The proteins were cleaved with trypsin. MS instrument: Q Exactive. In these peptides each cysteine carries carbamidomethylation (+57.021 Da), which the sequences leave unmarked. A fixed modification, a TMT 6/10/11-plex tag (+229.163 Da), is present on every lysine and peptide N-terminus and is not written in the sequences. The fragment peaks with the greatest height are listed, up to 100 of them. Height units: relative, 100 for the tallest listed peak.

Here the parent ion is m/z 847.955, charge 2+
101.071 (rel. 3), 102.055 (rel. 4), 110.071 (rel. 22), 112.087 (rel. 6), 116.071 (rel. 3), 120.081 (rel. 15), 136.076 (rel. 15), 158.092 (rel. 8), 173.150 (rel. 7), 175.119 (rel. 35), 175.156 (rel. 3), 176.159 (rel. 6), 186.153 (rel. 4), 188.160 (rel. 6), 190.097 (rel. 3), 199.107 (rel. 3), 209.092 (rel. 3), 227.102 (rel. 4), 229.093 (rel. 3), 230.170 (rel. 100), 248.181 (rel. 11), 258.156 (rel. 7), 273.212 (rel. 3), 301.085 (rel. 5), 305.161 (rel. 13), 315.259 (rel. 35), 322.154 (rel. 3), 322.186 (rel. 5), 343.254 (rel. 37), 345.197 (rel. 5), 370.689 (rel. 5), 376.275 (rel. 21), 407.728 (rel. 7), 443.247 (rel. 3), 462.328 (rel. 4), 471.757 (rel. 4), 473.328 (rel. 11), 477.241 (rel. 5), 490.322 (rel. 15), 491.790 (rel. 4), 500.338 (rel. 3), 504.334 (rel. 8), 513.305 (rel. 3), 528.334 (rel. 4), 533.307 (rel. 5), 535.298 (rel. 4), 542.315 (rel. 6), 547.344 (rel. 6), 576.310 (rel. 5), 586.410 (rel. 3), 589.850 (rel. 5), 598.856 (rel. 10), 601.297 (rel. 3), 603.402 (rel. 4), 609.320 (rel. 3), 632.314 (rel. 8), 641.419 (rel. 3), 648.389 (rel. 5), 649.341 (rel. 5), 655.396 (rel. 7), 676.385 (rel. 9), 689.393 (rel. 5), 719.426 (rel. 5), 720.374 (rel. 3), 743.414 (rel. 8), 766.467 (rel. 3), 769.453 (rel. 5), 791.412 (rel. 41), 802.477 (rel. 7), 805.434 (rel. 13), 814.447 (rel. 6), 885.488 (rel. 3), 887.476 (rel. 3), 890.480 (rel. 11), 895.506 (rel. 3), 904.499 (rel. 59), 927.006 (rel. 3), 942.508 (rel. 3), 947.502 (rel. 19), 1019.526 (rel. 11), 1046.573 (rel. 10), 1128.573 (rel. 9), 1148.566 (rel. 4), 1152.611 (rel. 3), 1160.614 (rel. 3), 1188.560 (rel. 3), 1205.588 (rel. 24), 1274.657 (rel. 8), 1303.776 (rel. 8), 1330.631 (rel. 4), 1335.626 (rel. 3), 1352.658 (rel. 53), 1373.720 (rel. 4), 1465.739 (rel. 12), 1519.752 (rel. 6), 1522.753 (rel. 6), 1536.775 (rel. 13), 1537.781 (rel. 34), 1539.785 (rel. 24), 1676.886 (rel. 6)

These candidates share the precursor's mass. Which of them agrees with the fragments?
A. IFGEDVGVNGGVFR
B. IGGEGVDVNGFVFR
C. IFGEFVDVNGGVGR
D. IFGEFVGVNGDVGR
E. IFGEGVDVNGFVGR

Pick A, IFGEDVGVNGGVFR. Count of matched b and y ions: 21 for A, 7 for B, 9 for C, 9 for D and 14 for E.

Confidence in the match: 0.99
Annotation: cleaved tag (230.170) | y9 (904.499) | y13 (1352.658) | b5 (791.412) | b1 (343.254) | a1 (315.259) | y1 (175.119) | y12 (1205.588) | b7 (947.502) | immonium F (120.081) | b2 (490.322) | y8 (805.434) | y2-NH3 (305.161) | y10 (1019.526) | b6 (890.480) | b8 (1046.573) | b4 (676.385) | y1-NH3 (158.092) | b11 (1274.657) | y6-NH3 (632.314) | immonium R-NH3 (112.087) | b3 (547.344) | a4 (648.389) | y2 (322.186) | y6 (649.341) | y5 (535.298) | y11 (1148.566) | b12 (1373.720) | a2 (462.328) | immonium E (102.055) | y9-NH3 (887.476) | y13-NH3 (1335.626) | b9 (1160.614) | y12-NH3 (1188.560) | int. NGG (229.093)